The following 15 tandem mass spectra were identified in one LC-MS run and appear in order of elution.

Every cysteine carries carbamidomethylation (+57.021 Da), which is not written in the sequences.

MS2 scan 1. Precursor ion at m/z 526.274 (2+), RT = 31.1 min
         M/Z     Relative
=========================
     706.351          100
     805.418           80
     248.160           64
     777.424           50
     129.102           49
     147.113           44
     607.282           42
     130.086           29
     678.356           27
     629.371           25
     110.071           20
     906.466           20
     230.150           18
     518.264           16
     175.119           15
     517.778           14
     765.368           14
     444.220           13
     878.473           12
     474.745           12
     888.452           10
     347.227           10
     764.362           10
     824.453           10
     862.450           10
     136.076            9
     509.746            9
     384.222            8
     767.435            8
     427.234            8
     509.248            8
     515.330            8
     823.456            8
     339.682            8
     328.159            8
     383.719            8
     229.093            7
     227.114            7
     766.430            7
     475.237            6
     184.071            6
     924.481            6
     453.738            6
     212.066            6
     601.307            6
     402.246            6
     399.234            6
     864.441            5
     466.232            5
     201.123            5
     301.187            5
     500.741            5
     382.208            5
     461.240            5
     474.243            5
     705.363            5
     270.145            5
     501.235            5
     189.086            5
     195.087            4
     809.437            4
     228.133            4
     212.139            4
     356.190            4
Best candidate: NNGHNLNLR (90%)
Modified residues: none
Intensity explained: 12%
Order taken from the database: N7-L8
Interpreted peaks: imm(H) = 110.071, y1+ = 175.119, b2-NH3+ = 212.066, b2+ = 229.093, y6++ = 383.719, y3+ = 402.246, y4+ = 515.330, y5+ = 629.371, y6+ = 766.430, y7+ = 823.456

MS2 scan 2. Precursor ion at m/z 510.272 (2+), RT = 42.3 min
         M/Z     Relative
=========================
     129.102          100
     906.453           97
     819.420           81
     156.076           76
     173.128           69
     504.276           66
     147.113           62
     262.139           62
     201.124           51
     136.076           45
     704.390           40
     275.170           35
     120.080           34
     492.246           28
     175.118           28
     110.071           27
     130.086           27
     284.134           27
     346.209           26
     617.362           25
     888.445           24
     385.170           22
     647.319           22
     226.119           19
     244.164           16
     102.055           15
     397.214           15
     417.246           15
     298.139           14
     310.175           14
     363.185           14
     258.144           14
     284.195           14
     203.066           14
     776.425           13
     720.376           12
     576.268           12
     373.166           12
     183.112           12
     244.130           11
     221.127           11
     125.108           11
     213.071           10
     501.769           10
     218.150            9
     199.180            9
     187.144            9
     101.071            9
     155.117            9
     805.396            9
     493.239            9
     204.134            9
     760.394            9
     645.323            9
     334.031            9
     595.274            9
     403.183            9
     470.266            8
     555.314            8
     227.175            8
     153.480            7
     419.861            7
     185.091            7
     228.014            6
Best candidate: LSDSLSAAQK (99%)
Modified residues: none
Intensity explained: 54%
Order taken from the database: none
Interpreted peaks: imm(Q) = 101.071, y1-H2O+ = 129.102, y1-NH3+ = 130.086, y1+ = 147.113, a2+ = 173.128, b2-H2O+ = 183.112, b2+ = 201.124, int(SD) = 203.066, y5-NH3++ = 244.130, y2-NH3+ = 258.144, y2+ = 275.170, b3-H2O+ = 298.139, y3+ = 346.209, b4-H2O+ = 385.170, b4+ = 403.183, y4+ = 417.246, y5+ = 504.276, y6+ = 617.362, y7+ = 704.390, y8+ = 819.420, y9-H2O+ = 888.445, y9+ = 906.453

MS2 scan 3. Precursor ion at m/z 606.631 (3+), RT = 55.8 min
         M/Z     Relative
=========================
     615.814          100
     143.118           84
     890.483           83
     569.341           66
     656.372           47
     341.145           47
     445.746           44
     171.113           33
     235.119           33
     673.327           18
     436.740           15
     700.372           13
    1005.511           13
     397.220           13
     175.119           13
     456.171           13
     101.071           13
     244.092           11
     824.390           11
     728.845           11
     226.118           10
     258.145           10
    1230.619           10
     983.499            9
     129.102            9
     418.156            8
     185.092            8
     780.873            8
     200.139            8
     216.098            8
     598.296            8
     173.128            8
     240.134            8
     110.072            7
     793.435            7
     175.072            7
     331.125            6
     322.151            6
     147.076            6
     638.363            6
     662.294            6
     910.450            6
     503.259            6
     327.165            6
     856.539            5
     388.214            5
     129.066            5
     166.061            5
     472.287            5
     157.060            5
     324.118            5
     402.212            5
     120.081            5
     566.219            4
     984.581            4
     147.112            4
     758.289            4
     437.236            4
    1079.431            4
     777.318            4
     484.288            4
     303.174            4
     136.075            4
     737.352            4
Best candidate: GLSSQDPQDPHSPPSLR (99%)
Modified residues: none
Intensity explained: 86%
Order taken from the database: G1-L2, P7-Q8, P14-L16
Interpreted peaks: imm(Q) = 101.071, imm(H) = 110.072, a2+ = 143.118, int(SS-CO) = 147.076, int(SS-H2O) = 157.060, b2+ = 171.113, int(SS) = 175.072, y1+ = 175.119, int(SP) = 185.092, int(SQ) = 216.098, int(PQ) = 226.118, int(PH) = 235.119, b3-H2O+ = 240.134, int(QD) = 244.092, b3+ = 258.145, int(PHS) = 322.151, b4-H2O+ = 327.165, int(SQD) = 331.125, int(QDP) = 341.145, y7-H2O++ = 388.214, y7++ = 397.220, int(SSQD) = 418.156, y8-H2O++ = 436.740, y8-NH3++ = 437.236, y8++ = 445.746, int(DPQD) = 456.171, y4+ = 472.287, y9++ = 503.259, y5+ = 569.341, y11++ = 615.814, y6-H2O+ = 638.363, y6+ = 656.372, y12++ = 673.327, y13-NH3++ = 728.845, y13++ = 737.352, y14++ = 780.873, y7+ = 793.435, y15++ = 824.390, y8+ = 890.483, y9+ = 1005.511, y11+ = 1230.619

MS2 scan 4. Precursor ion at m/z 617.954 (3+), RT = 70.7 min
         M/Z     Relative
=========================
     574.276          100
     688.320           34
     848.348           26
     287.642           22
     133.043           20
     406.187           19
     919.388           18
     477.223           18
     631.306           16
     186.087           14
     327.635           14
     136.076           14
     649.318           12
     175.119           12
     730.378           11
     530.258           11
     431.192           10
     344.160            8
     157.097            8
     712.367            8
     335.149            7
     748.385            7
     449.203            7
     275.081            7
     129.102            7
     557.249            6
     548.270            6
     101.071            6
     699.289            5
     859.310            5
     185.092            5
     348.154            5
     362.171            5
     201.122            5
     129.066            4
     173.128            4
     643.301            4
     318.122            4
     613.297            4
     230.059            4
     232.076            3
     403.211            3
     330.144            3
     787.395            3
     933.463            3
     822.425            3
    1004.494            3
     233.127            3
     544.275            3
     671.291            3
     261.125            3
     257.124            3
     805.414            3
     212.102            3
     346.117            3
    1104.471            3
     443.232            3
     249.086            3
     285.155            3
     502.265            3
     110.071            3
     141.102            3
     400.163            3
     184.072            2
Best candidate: SPYTVTVGQACNPAACR (99%)
Modified residues: only the fixed ones
Intensity explained: 86%
Order taken from the database: S1-P2
Interpreted peaks: imm(Q) = 101.071, imm(C(cam)) = 133.043, imm(Y) = 136.076, a2+ = 157.097, int(TV-CO) = 173.128, y1+ = 175.119, b2+ = 185.092, int(GQ) = 186.087, int(TV) = 201.122, int(NP) = 212.102, int(AC) = 232.076, int(PY-CO) = 233.127, int(GQA) = 257.124, int(PY) = 261.125, int(CN) = 275.081, int(VGQ) = 285.155, y5++ = 287.642, y2-NH3+ = 318.122, b3-H2O+ = 330.144, y2+ = 335.149, int(PYT-H2O) = 344.160, int(ACN) = 346.117, b3+ = 348.154, int(PYT) = 362.171, int(PAAC) = 400.163, y3+ = 406.187, b4-H2O+ = 431.192, b4+ = 449.203, y4+ = 477.223, b5-H2O+ = 530.258, b5+ = 548.270, y5-NH3+ = 557.249, y5+ = 574.276, b6-H2O+ = 631.306, b6+ = 649.318, y6-NH3+ = 671.291, y6+ = 688.320, b7-H2O+ = 730.378, b7+ = 748.385, b8-H2O+ = 787.395, b8+ = 805.414, y7+ = 848.348, y8+ = 919.388, b9+ = 933.463, b10+ = 1004.494, y10+ = 1104.471

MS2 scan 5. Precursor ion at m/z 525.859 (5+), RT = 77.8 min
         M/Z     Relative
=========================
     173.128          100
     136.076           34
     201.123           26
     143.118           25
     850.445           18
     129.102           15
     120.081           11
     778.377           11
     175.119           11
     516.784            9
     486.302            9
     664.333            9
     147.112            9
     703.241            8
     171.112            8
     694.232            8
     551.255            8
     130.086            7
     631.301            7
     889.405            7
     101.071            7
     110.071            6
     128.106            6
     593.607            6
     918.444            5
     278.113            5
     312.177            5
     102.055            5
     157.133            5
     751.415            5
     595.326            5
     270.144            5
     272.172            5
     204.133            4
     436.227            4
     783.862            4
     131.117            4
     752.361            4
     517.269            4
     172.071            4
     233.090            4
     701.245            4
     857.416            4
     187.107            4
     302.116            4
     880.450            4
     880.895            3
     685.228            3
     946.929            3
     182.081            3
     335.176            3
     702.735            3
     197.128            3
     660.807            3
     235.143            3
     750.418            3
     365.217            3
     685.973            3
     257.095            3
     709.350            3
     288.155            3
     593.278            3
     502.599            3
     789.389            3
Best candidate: TVSIAVYNPNHNM[Oxidation]HIESNYLHR (90%)
Modified residues: oxidation on M13
Intensity explained: 53%
Order taken from the database: T1-V2, I4-N8, P9-N10, H11-I15, S17-L20
Interpreted peaks: imm(E) = 102.055, imm(H) = 110.071, imm(Y) = 136.076, int(AV-CO) = 143.118, int(AV) = 171.112, a2+ = 173.128, y1+ = 175.119, int(VS) = 187.107, b2+ = 201.123, b3-H2O+ = 270.144, int(YN) = 278.113, b3+ = 288.155, y2+ = 312.177, y14+++ = 593.278, y14+++ iso1 = 593.607, y12++ = 783.862, y6+ = 789.389, y14-CH4SO++ = 857.416, y14-NH3++ = 880.895, y14++ = 889.405, y7+ = 918.444

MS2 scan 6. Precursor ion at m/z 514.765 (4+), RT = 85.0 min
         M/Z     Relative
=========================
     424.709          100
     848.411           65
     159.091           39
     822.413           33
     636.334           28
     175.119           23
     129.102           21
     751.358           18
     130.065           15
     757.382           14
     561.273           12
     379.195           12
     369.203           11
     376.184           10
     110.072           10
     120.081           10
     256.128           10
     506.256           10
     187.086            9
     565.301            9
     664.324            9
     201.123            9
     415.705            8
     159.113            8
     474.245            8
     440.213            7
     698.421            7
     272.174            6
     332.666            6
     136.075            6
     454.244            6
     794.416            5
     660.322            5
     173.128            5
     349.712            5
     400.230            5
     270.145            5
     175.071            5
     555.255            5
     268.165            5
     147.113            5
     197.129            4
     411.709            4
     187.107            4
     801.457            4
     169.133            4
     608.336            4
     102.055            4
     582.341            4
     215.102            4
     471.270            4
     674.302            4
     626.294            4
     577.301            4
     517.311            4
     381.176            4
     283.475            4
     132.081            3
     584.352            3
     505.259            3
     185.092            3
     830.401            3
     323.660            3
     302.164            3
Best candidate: [Gln->pyro-Glu]-QEKPVAWLSSVPSSAHGHR (99%)
Modified residues: cyclisation to pyroglutamate on the N-terminus
Intensity explained: 72%
Order taken from the database: Q1-K3, P4-V5, G17-H18
Interpreted peaks: imm(E) = 102.055, imm(H) = 110.072, imm(W) = 159.091, int(SV-CO) = 159.113, int(PV-CO) = 169.133, int(LS-CO) = 173.128, int(SS) = 175.071, y1+ = 175.119, b3++ = 185.092, int(SV) = 187.107, int(PV) = 197.129, int(LS) = 201.123, int(PVA) = 268.165, y8+++ = 283.475, y6-H2O++ = 323.660, y6++ = 332.666, y3+ = 369.203, y7++ = 376.184, b7++ = 411.709, y8-H2O++ = 415.705, y8++ = 424.709, int(PVAW) = 454.244, y9++ = 474.245, y4+ = 506.256, y11++ = 561.273, b5+ = 565.301, y5+ = 577.301, a6+ = 608.336, b6+ = 636.334, y6+ = 664.324, y7+ = 751.358, a7+ = 794.416, b7+ = 822.413, y8-H2O+ = 830.401, y8+ = 848.411

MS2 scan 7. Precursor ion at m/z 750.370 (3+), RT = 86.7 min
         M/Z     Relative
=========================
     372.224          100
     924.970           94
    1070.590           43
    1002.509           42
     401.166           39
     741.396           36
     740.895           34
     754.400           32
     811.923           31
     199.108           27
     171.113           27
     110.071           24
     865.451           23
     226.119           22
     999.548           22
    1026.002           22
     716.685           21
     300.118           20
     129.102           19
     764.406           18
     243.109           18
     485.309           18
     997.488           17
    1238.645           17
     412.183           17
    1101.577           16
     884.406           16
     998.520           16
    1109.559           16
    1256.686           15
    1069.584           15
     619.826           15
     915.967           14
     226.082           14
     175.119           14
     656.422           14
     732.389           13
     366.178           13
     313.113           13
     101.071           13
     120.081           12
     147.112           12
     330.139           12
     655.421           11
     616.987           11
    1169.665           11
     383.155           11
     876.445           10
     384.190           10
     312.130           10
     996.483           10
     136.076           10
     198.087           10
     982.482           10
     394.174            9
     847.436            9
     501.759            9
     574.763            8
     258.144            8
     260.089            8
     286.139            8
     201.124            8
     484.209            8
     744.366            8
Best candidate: TPSDPENGLVHVHTGIQFGSR isolated at M+1 (85%)
Modified residues: none
Intensity explained: 30%
Order taken from the database: T1-P2, P5-V10, G15-S20
Interpreted peaks: imm(Q) = 101.071, imm(H) = 110.071, imm(F) = 120.081, a2+ = 171.113, y1+ = 175.119, b2+ = 199.108, a3+ = 258.144, b3+ = 286.139, int(PSD) = 300.118, b4-H2O+ = 383.155, b4+ = 401.166, y9++ = 501.759, y11++ = 619.826, precursor-NH3+++ = 744.366, y7+ = 764.406, y8-H2O+ = 847.436, y8+ = 865.451, y17-NH3++ = 915.967, y9+ = 1002.509, y10+ = 1101.577, y11+ = 1238.645

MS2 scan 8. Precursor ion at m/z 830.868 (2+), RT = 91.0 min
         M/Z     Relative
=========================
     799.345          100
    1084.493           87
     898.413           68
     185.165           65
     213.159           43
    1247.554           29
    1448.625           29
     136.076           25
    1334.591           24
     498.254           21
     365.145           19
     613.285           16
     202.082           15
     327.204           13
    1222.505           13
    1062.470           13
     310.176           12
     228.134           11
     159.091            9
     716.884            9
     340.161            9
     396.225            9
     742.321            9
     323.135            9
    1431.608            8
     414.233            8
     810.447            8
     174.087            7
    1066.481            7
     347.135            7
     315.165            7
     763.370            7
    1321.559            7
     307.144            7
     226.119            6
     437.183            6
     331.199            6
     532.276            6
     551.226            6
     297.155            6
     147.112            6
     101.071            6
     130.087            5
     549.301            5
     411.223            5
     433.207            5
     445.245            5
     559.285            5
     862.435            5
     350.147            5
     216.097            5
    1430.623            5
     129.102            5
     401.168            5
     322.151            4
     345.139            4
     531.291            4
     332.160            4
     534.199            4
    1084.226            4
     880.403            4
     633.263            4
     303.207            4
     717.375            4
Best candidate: NPQVCPSNFYFCK (90%)
Modified residues: only the fixed ones
Intensity explained: 14%
Order taken from the database: N1-Q3, P6-F11
Interpreted peaks: imm(Q) = 101.071, y1-H2O+ = 129.102, y1-NH3+ = 130.087, imm(Y) = 136.076, y1+ = 147.112, y2+ = 307.144, b3-H2O+ = 322.151, b3-NH3+ = 323.135, b3+ = 340.161, y3-NH3+ = 437.183, y8+ = 1062.470, y9+ = 1222.505, y10+ = 1321.559, y11-H2O+ = 1431.608

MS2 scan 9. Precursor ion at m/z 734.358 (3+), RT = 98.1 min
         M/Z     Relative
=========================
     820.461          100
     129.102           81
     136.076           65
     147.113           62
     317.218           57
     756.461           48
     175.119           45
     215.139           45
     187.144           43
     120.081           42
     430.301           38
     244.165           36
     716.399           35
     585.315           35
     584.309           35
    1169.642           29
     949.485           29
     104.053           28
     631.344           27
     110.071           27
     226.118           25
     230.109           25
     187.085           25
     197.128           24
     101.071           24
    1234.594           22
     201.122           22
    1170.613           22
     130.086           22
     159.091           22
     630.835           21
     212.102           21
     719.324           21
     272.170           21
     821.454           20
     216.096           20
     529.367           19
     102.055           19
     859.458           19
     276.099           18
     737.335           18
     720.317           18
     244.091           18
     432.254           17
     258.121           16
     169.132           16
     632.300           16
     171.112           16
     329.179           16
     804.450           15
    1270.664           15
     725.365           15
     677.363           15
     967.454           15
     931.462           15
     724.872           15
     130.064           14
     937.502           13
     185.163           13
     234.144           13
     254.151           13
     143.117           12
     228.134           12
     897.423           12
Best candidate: LTGSYNTMVGNNEGSM[Oxidation]VLGLK (90%)
Modified residues: oxidation on M16
Intensity explained: 50%
Order taken from the database: L1-T2, G3-T7, M8-V9, G10-N12, G14-M16, G19-L20
Interpreted peaks: imm(E) = 102.055, imm(M) = 104.053, y1-H2O+ = 129.102, y1-NH3+ = 130.086, imm(Y) = 136.076, y1+ = 147.113, a2+ = 187.144, b2-H2O+ = 197.128, b2+ = 215.139, a3+ = 244.165, b3-H2O+ = 254.151, y3+ = 317.218, y4+ = 430.301, y5+ = 529.367, b7-H2O+ = 719.324, b7-NH3+ = 720.317, b7+ = 737.335, y8-CH4SO+ = 756.461, y8+ = 820.461, y9+ = 949.485, b9+ = 967.454, y12-CH4SO+ = 1170.613, y12+ = 1234.594

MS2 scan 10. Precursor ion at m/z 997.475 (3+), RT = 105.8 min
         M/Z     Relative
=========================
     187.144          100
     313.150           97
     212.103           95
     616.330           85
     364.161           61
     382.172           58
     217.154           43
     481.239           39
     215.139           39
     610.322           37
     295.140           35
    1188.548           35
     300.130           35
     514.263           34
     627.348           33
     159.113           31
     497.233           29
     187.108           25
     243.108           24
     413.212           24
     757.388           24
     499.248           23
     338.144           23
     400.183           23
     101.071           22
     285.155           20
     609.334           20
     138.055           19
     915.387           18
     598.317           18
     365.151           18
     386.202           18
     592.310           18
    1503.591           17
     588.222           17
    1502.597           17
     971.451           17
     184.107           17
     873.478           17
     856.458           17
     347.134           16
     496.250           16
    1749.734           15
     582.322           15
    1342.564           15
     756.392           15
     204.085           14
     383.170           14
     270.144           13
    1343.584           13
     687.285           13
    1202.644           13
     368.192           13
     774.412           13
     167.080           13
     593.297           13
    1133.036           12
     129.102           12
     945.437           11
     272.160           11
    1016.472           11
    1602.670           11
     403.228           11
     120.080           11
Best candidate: TLGNQIFVCGPDEKEVTDENQPNTSVV (90%)
Modified residues: only the fixed ones
Intensity explained: 53%
Order taken from the database: T1-L2, C9-Q21, P22-S25
Interpreted peaks: imm(Q) = 101.071, imm(F) = 120.080, a2+ = 187.144, b2+ = 215.139, y2+ = 217.154, b3+ = 272.160, int(LGN) = 285.155, int(PNT-H2O) = 295.140, int(GNQ) = 300.130, int(PNT) = 313.150, b4-H2O+ = 368.192, b4+ = 386.202, int(PNTS) = 400.183, int(LGNQ) = 413.212, b5-H2O+ = 496.250, b5-NH3+ = 497.233, int(PNTSV) = 499.248, b5+ = 514.263, y6-H2O+ = 598.317, b6-H2O+ = 609.334, b6-NH3+ = 610.322, y6+ = 616.330, b6+ = 627.348, b7-H2O+ = 756.392, b7-NH3+ = 757.388, b7+ = 774.412, b8-NH3+ = 856.458, b8+ = 873.478, b9-NH3+ = 1016.472

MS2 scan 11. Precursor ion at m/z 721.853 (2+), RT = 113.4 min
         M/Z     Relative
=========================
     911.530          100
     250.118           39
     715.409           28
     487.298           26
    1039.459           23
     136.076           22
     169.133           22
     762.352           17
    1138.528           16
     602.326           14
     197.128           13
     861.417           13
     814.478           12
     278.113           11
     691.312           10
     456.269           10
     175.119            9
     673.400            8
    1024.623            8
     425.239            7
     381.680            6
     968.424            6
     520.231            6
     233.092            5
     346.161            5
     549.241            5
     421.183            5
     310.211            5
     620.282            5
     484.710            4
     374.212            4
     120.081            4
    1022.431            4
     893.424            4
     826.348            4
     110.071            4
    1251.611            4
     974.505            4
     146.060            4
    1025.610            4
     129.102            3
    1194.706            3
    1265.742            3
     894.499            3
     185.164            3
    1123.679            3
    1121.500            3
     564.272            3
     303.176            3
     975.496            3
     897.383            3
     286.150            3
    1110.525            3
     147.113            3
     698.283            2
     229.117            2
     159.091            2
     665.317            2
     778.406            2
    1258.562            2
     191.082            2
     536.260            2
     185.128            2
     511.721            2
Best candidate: IASMFDLTPEYR (90%)
Modified residues: none
Intensity explained: 11%
Order taken from the database: I1-A2, S3-F5, P9-Y11
Interpreted peaks: imm(F) = 120.081, imm(Y) = 136.076, y1+ = 175.119, b2+ = 185.128, y4+ = 564.272, y5+ = 665.317, y6+ = 778.406, b8-H2O+ = 861.417, y7+ = 893.424, y10+ = 1258.562
Probably co-isolated: NYPEGHQAAAVLPVLDLAQR, 3+, precursor 721.38. Ions: b2+ = 278.113, y2+ = 303.176, y3+ = 374.212, y4+ = 487.298, b6+ = 698.283, y10+ = 1123.679, y11+ = 1194.706, y12+ = 1265.742

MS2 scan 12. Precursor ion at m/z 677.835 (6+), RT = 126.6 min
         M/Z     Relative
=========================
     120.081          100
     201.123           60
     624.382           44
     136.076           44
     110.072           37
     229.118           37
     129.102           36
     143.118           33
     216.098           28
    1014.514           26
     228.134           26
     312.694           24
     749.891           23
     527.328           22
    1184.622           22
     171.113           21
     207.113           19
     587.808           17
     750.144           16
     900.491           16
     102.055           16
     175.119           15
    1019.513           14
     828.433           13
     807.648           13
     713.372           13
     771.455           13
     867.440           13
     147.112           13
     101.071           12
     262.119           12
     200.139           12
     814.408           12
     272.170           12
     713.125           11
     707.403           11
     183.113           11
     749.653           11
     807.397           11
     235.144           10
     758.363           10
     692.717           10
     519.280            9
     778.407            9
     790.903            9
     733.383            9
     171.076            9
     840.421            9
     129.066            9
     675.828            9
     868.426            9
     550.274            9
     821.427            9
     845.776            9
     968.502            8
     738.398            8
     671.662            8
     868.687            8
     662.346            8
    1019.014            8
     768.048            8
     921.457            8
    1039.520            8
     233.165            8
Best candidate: VEESFNLQATHDLLYHQLDIDKYDHHEFPGVVPR (90%)
Modified residues: none
Intensity explained: 51%
Order taken from the database: V1-E2, E3-Y15, H16-Q17, L18-D21, K22-D24, G30-V32
Interpreted peaks: imm(Q) = 101.071, imm(E) = 102.055, imm(H) = 110.072, imm(F) = 120.081, imm(Y) = 136.076, y1+ = 175.119, int(NL-CO) = 200.139, a2+ = 201.123, int(NL) = 228.134, b2+ = 229.118, int(FN) = 262.119, y2+ = 272.170, y6++ = 312.694, y9++ = 519.280, y5+ = 527.328, y10++ = 587.808, y6+ = 624.382, y19+++ = 768.048, y7+ = 771.455, y13++ = 790.903, y8+ = 900.491, y17++ = 1019.014, y17++ iso1 = 1019.513

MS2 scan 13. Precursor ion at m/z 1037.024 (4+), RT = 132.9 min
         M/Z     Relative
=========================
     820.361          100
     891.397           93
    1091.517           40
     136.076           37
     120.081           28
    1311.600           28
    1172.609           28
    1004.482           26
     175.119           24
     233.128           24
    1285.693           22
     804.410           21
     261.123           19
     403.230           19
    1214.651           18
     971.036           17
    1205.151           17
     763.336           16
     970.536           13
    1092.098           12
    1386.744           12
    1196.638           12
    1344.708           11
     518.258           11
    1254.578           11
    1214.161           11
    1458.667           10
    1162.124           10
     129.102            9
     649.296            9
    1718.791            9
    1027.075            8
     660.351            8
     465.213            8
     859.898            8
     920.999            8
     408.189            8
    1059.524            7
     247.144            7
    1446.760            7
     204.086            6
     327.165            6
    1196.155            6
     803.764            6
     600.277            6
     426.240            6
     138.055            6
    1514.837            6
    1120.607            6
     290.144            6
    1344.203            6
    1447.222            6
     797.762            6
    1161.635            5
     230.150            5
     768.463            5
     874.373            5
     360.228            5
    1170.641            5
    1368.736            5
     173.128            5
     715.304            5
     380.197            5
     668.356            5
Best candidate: VFIYHGSPTGIITKPTQVLEGTSPYFGYSIAGNMDLDR (99%)
Modified residues: none
Intensity explained: 84%
Order taken from the database: V1-F2, Y4-H5, G6-S7, P8-G10, P15-Q17, E20-T22, P24-Y25
Interpreted peaks: imm(F) = 120.081, imm(Y) = 136.076, y1+ = 175.119, int(TK) = 230.150, int(PY-CO) = 233.128, b2+ = 247.144, int(PY) = 261.123, y2+ = 290.144, int(PTQ) = 327.165, b3+ = 360.228, y3+ = 403.230, int(PYF) = 408.189, int(PYFG) = 465.213, y4+ = 518.258, y5+ = 649.296, b5+ = 660.351, int(PYFGYS) = 715.304, y6+ = 763.336, b7+ = 804.410, y7+ = 820.361, y15++ = 859.898, y8-NH3+ = 874.373, y8+ = 891.397, b17++ = 920.999, b18++ = 970.536, b18++ iso1 = 971.036, y9+ = 1004.482, b19++ = 1027.075, b10+ = 1059.524, y10+ = 1091.517, b22-H2O++ = 1161.635, b22-NH3++ = 1162.124, b22++ = 1170.641, b11+ = 1172.609, b23-H2O++ = 1205.151, y11+ = 1254.578, b12+ = 1285.693, y12+ = 1311.600, b25++ = 1344.203, b25++ iso1 = 1344.708, b13-H2O+ = 1368.736, b13+ = 1386.744, y13+ = 1458.667, b14+ = 1514.837, y15+ = 1718.791

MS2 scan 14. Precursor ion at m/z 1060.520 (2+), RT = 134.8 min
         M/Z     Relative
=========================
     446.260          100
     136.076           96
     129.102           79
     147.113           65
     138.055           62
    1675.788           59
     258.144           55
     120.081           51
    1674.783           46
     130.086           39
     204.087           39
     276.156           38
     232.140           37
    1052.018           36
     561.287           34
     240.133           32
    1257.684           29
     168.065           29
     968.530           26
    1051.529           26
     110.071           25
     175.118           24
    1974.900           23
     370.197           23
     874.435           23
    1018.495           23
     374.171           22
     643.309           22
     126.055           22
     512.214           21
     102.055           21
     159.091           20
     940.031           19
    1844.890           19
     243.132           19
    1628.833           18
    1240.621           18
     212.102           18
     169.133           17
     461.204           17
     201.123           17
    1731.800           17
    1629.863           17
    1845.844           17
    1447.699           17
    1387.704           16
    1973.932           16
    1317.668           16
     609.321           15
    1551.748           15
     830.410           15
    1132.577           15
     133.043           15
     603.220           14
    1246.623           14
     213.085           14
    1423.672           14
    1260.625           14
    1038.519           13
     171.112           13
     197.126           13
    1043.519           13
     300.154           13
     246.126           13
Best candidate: [Gln->pyro-Glu]-QVYSCLEGLREQLDGLEK (90%)
Modified residues: cyclisation to pyroglutamate on the N-terminus
Intensity explained: 47%
Order taken from the database: Q1-Y3, C5-E7, G8-L13
Interpreted peaks: imm(E) = 102.055, y1-H2O+ = 129.102, y1-NH3+ = 130.086, imm(C(cam)) = 133.043, imm(Y) = 136.076, y1+ = 147.113, y2-H2O+ = 258.144, y2+ = 276.156, int(LEG) = 300.154, b3+ = 374.171, y4+ = 446.260, b4+ = 461.204, y5+ = 561.287, b5-H2O+ = 603.220, precursor-NH3++ = 1052.018, y11+ = 1257.684, b14+ = 1674.783, b14+ iso1 = 1675.788, b15+ = 1731.800, b16+ = 1844.890, b17+ = 1973.932

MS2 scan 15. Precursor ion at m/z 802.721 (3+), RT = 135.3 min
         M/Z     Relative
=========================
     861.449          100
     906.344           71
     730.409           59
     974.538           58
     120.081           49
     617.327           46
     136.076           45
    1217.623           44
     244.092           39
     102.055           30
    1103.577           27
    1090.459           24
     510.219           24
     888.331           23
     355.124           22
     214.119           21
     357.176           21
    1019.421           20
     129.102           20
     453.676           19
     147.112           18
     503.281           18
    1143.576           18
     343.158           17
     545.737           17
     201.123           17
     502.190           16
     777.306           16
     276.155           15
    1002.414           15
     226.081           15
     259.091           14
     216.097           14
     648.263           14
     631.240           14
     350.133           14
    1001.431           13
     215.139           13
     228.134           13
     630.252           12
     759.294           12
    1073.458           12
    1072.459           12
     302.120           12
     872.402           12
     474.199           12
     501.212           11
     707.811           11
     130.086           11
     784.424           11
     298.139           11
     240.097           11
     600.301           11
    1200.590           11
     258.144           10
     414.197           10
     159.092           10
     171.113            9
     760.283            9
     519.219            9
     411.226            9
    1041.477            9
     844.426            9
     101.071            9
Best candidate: QQDFEEELAVNEIMLNNLEK (99%)
Modified residues: none
Intensity explained: 79%
Order taken from the database: Q1-F4, N17-L18
Interpreted peaks: a1+ = 101.071, imm(E) = 102.055, imm(F) = 120.081, y1-H2O+ = 129.102, y1-NH3+ = 130.086, y1+ = 147.112, int(AV) = 171.113, int(VN) = 214.119, int(QD-CO) = 216.097, int(LN) = 228.134, b2-NH3+ = 240.097, int(QD) = 244.092, y2-H2O+ = 258.144, int(EE) = 259.091, y2+ = 276.155, int(VNE) = 343.158, b3-NH3+ = 355.124, int(NEI) = 357.176, int(AVNE) = 414.197, b4-H2O+ = 501.212, b4-NH3+ = 502.190, y4+ = 503.281, b4+ = 519.219, y5-NH3+ = 600.301, y5+ = 617.327, b5-H2O+ = 630.252, b5-NH3+ = 631.240, b5+ = 648.263, y6+ = 730.409, b6-H2O+ = 759.294, b6-NH3+ = 760.283, b6+ = 777.306, y7-NH3+ = 844.426, y7+ = 861.449, b7-H2O+ = 888.331, b7+ = 906.344, y8+ = 974.538, b8-H2O+ = 1001.431, b8-NH3+ = 1002.414, b8+ = 1019.421, b9-H2O+ = 1072.459, b9-H2O+ iso1 = 1073.458, b9+ = 1090.459, y9+ = 1103.577, y10-NH3+ = 1200.590, y10+ = 1217.623

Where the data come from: Organism of origin: Mus musculus. Experimental condition: genotype: wild type; material: spleen; extract: integral membrane fraction (carbonate-extracted); time: adult. enzyme=trypsin.